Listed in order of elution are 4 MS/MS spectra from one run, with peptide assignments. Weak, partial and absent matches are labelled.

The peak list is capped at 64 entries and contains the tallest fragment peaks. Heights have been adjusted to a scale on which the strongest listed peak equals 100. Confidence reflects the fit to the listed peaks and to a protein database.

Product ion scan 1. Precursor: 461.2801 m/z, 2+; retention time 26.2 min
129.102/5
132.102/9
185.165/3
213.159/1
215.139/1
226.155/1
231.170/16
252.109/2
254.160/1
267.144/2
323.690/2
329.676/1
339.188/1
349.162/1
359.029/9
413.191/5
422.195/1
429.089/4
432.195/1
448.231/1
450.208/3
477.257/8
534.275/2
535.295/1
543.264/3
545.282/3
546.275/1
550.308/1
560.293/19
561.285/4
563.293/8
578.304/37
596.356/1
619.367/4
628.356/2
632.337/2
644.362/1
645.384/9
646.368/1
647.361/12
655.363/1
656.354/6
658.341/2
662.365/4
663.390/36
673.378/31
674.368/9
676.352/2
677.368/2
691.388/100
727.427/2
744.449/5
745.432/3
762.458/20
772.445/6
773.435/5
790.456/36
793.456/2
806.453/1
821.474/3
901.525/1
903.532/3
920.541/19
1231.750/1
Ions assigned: 132.102 = y1 | 231.170 = y2 | 793.456 = y7 | 226.155 = b2 | 477.257 = b4 | 578.304 = b5 | 691.388 = b6 | 790.456 = b7 | 213.159 = y2-H2O | 560.293 = b5-H2O | 673.378 = b6-H2O | 674.368 = b6-NH3 | 772.445 = b7-H2O | 773.435 = b7-NH3 | 550.308 = a5 | 663.390 = a6 | 762.458 = a7 | 215.139 = internal TL | 252.109 = internal NH | 349.162 = internal PNH | 450.208 = internal PNHT | 563.293 = internal PNHTL | 662.365 = internal PNHTLV
Proposed peptide: KPNHTLVL [0.95]
PTMs: none
Bonds covered: 6 of 7

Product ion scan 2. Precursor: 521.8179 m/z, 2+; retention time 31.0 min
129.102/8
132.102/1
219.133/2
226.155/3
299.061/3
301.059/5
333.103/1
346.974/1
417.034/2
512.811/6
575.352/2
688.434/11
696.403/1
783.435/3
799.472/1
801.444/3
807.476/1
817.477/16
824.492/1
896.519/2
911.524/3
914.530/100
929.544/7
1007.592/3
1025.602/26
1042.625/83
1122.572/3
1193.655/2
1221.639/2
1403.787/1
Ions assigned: 132.102 = y1 | 219.133 = y2 | 575.352 = y5 | 688.434 = y6 | 817.477 = y7 | 914.530 = y8 | 226.155 = b2 | 824.492 = b7 | 911.524 = b8 | 799.472 = y7-H2O | 896.519 = y8-H2O | 807.476 = b7-NH3 | 512.811 = precursor-H2O++ | 1042.625 = precursor | 696.403 = internal PEIRVT
Proposed peptide: KPEIRVTSL [0.99]
PTMs: none
Bonds covered: 6 of 8
Taxon: Homo sapiens

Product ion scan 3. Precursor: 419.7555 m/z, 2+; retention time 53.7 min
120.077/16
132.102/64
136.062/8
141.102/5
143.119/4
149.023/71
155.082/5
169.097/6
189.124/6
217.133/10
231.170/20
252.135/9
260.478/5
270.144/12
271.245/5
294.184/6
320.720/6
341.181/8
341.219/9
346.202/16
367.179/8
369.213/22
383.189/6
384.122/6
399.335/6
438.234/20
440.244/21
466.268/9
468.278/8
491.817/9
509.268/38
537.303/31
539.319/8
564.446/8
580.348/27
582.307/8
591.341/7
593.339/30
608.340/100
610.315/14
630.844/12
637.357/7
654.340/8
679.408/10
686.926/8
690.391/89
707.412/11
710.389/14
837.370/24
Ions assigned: 132.102 = y1 | 231.170 = y2 | 169.097 = b2 | 438.234 = b5 | 509.268 = b6 | 608.340 = b7 | 707.412 = b8 | 141.102 = a2 | 580.348 = a7 | 252.135 = internal APT-H2O | 270.144 = internal APT | 341.181 = internal APTA | 369.213 = internal PTAV | 468.278 = internal PTAVV | 537.303 = internal PAPTAV
Proposed peptide: APAPTAVVL [0.45] or APTLGPAVI [0.30] or PGLATPAVI [0.05]

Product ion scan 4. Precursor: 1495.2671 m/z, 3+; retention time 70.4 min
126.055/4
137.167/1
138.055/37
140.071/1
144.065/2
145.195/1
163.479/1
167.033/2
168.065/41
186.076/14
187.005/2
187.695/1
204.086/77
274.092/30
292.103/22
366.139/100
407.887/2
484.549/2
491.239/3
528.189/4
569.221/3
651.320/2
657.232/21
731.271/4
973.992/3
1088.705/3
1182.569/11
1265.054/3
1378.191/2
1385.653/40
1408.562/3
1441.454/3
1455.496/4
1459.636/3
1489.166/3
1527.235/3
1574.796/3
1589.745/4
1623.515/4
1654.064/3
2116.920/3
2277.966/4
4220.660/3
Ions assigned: none made
Proposed peptide: not identified

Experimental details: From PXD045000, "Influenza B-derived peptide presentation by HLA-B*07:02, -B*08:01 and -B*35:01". Organism of origin: Homo sapiens. Proteolytic digestion was not part of the sample preparation. Source instrument: Q Exactive.